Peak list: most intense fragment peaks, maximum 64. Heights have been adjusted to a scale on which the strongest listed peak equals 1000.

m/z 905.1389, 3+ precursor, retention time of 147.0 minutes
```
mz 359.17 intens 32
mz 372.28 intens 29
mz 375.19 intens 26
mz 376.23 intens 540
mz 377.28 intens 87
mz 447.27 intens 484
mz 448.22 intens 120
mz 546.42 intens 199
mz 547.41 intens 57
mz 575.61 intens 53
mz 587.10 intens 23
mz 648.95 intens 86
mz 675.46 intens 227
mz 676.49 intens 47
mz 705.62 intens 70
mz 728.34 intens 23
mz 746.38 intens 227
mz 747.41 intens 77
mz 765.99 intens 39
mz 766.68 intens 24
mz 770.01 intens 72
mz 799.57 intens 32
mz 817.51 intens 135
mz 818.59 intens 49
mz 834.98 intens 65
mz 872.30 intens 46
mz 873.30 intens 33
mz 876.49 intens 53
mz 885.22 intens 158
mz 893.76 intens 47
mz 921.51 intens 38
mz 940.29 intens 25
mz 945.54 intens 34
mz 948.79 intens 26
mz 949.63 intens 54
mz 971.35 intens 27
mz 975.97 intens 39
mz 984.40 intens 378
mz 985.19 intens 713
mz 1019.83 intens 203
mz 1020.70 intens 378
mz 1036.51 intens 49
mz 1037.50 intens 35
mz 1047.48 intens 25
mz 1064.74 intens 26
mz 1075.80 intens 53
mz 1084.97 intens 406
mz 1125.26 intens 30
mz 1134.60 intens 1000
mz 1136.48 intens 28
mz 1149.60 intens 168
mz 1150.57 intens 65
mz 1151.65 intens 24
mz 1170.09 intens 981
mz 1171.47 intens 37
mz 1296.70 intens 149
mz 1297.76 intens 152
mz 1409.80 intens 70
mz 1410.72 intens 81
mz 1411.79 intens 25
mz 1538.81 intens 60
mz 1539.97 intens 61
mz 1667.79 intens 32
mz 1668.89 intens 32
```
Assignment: (tmt)-EFAGDTADLFLEETQAAEVAK(tmt) - 0.99
Error: +1.8 ppm
Share of listed intensity explained: 54%
Bonds covered: 15 of 20
Protein match: Ribosomal protein L19 (PAPYR_10548, A0ABQ8U7J0)
Precursor neutral mass: 2712.395 Da
Ion assignments: 376.23 = y1 | 447.27 = y2 | 546.42 = y3 | 675.46 = y4 | 746.38 = y5 | 817.51 = y6 | 945.54 = y7 | 359.17 = b1 | 921.51 = b7 | 1036.51 = b8 | 1149.60 = b9 | 1296.70 = b10 | 648.95 = b10++ | 1409.80 = b11 | 705.62 = b11++ | 1538.81 = b12 | 770.01 = b12++ | 1667.79 = b13 | 885.22 = b14++ | 984.40 = b16++ | 1019.83 = b17++ | 1084.97 = b18++ | 799.57 = y6-H2O | 1125.26 = b19-H2O++ | 377.28 = y1 isotope | 448.22 = y2 isotope | 547.41 = y3 isotope | 676.49 = y4 isotope | 747.41 = y5 isotope | 818.59 = y6 isotope | 1037.50 = b8 isotope | 1150.57 = b9 isotope | 1297.76 = b10 isotope | 1539.97 = b12 isotope | 1668.89 = b13 isotope

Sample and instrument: The biological source of the sample is Paratrimastix pyriformis. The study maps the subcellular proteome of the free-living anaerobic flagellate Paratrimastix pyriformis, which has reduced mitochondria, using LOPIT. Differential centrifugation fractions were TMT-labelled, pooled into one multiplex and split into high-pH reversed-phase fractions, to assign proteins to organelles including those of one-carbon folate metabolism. The digestion used trypsin. Instrument: Orbitrap Fusion; fragmentation: CID. Fragment masses are of low resolution, good to about 0.5 m/z.